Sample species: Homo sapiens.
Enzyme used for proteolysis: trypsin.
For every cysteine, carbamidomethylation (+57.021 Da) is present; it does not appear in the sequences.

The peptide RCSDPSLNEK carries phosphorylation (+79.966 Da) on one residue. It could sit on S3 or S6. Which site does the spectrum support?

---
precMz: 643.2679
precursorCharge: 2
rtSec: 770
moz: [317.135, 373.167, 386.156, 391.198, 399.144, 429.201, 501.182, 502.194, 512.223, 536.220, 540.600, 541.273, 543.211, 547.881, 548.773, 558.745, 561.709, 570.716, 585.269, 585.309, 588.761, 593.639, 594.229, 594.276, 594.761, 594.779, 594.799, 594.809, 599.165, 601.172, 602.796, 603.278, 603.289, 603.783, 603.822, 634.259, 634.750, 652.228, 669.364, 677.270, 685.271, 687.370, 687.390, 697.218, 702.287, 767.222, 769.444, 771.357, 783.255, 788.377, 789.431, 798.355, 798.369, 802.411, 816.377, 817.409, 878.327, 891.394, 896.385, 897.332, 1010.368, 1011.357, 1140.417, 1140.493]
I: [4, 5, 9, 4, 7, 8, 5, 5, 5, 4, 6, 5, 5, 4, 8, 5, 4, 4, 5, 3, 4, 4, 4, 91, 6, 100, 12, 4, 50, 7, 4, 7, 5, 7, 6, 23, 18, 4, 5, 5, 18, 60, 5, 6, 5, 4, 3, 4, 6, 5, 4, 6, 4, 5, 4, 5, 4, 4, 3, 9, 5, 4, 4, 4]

The answer is S3, corresponding to RCS(ph)DPSLNEK. With the modification on S3 there is a fit to b4 at 599.165 and y6 at 687.370; with it on S6 there is not.

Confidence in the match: 99%
Peak annotations: 317.135 b2, 373.167 y3-NH3, 386.156 b3-H3PO4, 501.182 b4-H3PO4, 561.709 b9-NH3(2+), 594.276 precursor-H3PO4(2+), 594.779 precursor-H3PO4(2+) iso1, 599.165 b4, 634.259 precursor-H2O(2+), 634.750 precursor-NH3(2+), 669.364 y6-H2O, 685.271 b6-H3PO4, 687.370 y6, 783.255 b6, 798.355 b7-H3PO4, 878.327 b7-H2O, 1010.368 b8